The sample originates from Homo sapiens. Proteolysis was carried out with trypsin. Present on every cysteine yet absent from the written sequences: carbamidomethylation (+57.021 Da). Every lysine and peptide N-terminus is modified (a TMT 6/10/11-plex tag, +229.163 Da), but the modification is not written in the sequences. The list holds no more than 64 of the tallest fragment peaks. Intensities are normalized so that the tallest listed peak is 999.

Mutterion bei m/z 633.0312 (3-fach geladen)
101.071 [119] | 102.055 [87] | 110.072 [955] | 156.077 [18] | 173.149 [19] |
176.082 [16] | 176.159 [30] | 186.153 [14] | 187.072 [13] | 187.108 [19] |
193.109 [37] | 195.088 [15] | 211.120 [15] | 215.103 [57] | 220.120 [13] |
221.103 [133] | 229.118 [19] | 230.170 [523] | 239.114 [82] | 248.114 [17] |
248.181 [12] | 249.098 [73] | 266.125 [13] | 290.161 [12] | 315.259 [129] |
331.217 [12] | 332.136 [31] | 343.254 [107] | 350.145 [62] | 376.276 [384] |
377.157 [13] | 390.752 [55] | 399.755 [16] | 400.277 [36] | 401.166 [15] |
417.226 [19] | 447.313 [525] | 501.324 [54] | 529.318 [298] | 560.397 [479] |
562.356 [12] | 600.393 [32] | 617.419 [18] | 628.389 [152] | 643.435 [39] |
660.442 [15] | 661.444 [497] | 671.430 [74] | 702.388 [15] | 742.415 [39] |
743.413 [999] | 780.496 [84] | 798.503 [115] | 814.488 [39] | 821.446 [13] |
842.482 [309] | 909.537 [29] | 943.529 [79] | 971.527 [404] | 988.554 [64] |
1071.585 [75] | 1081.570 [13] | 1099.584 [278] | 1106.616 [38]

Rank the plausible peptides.
IGEVDVEQHTLAK (very strong)

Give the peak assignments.
y1 = 376.276 | y2 = 447.313 | y3 = 560.397 | y4 = 661.444 | y5 = 798.503 | y5++ = 399.755 | b1 = 343.254 | b2 = 400.277 | b3 = 529.318 | b4 = 628.389 | b5 = 743.413 | b6 = 842.482 | b7 = 971.527 | b8 = 1099.584 | y4-H2O = 643.435 | y5-H2O = 780.496 | y5-H2O++ = 390.752 | y6-NH3 = 909.537 | b8-H2O = 1081.570 | a1 = 315.259 | a3 = 501.324 | a4 = 600.393 | a6 = 814.488 | a7 = 943.529 | a8 = 1071.585 | int. GE = 187.072 | int. VD-CO = 187.108 | int. HT-CO = 211.120 | int. VD = 215.103 | int. HT-H2O = 221.103 | int. EV = 229.118 | int. HT = 239.114 | int. QH = 266.125 | int. GEVD = 401.166 | immonium Q = 101.071 | immonium E = 102.055 | immonium H = 110.072 | cleaved tag = 230.170

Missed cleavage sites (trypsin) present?
Zero missed sites.

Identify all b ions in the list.
b1, b2, b3, b4, b5, b6, b7 and b8.

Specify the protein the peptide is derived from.
G2/mitotic-specific cyclin-B1 (CCNB1, P14635), residues 312 to 324.